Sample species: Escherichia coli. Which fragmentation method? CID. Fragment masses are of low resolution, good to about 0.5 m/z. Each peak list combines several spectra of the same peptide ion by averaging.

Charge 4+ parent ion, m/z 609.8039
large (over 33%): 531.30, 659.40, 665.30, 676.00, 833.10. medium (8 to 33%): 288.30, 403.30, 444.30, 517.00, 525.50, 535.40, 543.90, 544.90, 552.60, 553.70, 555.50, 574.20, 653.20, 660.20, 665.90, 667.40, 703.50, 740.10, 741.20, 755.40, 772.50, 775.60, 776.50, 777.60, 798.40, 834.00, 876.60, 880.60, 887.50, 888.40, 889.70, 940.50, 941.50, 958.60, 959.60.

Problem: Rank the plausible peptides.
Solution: TNIDPHGTAQALMQADLQQDLR (0.99)

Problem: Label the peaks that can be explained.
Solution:
288.30  y2
403.30  y3
531.30  y4
659.40  y5
772.50  y6
887.50  y7
958.60  y8
543.90  y9²⁺
665.90  y11²⁺
665.30  y18³⁺
444.30  b4
676.00  b13²⁺
740.10  b14²⁺
775.60  b15²⁺
833.10  b16²⁺
889.70  b17²⁺
755.40  y6-NH3
940.50  y8-H2O
941.50  y8-NH3
544.90  b11-H2O²⁺
888.40  y7+i
959.60  y8+i

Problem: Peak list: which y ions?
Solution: y2, y3, y4, y5, y6, y7, y8, y9, y11 and y18.

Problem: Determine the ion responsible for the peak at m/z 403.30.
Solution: Ion: y3. m/z: 403.30. Corresponds to the last 3 residues (DLR), charge 1+.